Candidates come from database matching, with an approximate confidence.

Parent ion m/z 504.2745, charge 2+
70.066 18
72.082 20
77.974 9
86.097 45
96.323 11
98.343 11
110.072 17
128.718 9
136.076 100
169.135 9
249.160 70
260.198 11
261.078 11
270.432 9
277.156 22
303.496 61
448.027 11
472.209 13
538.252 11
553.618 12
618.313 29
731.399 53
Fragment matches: 260.198 -> y2, 618.313 -> y5, 731.399 -> y6, 277.156 -> b2, 249.160 -> a2, 86.097 -> imm. L/I, 136.076 -> imm. Y
Possible sequences: {"YLIDQDLK": 0.90}
Theoretical neutral mass: 1006.5335 Da
Precursor mass error: +0.9 ppm
Explained intensity: 59%
Cleavages seen: 3 of 7

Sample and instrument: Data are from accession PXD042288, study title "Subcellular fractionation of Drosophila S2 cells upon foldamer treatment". Sampled organism(s): Drosophila melanogaster. Recorded for this sample: material: cultured cells; medium: Schneider's Drosophila medium; time: 48 h. Proteolytic enzyme: trypsin. The instrument in this experiment was Q Exactive HF; ions were fragmented by HCD.